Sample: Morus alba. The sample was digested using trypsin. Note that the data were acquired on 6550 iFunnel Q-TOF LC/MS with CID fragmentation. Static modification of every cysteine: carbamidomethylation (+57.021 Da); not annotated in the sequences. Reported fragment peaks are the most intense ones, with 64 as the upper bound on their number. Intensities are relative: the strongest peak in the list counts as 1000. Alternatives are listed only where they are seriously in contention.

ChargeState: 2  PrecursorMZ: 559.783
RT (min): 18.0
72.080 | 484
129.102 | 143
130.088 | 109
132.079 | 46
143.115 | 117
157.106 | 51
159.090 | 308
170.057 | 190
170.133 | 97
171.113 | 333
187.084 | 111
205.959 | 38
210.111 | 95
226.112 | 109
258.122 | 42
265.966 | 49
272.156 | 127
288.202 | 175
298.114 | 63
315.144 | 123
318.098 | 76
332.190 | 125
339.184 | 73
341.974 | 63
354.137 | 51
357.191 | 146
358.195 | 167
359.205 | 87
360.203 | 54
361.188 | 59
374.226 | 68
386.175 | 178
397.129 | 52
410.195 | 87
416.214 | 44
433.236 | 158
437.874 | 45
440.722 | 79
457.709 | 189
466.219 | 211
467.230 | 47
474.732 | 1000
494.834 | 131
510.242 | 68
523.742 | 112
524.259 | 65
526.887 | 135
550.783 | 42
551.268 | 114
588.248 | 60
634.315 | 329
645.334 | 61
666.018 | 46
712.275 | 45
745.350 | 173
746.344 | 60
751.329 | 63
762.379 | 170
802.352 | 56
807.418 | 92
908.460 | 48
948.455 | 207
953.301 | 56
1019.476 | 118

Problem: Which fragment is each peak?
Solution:
* 332.190 = y3+ +ANK
* 433.236 = y4+ +T
* 634.315 = y6+ +SN
* 762.379 = y7+ +Q
* 948.455 = y8+ +W
* 474.732 = y8++
* 1019.476 = y9+ +A
* 510.242 = y9++
* 171.113 = b2+ +VA
* 357.191 = b3+ +W
* 129.102 = y1-H2O+
* 130.088 = y1-NH3+
* 416.214 = y4-NH3+
* 745.350 = y7-NH3+
* 466.219 = y8-NH3++
* 339.184 = b3-H2O+
* 143.115 = a2+
* 550.783 = parent-H2O++
* 551.268 = parent-NH3++
* 258.122 = internal-AW
* 315.144 = internal-WQ
* 72.080 = imm(V)
* 159.090 = imm(W)

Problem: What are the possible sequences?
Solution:
1. VAWQSNTANK, confident

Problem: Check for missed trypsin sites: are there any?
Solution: No missed sites.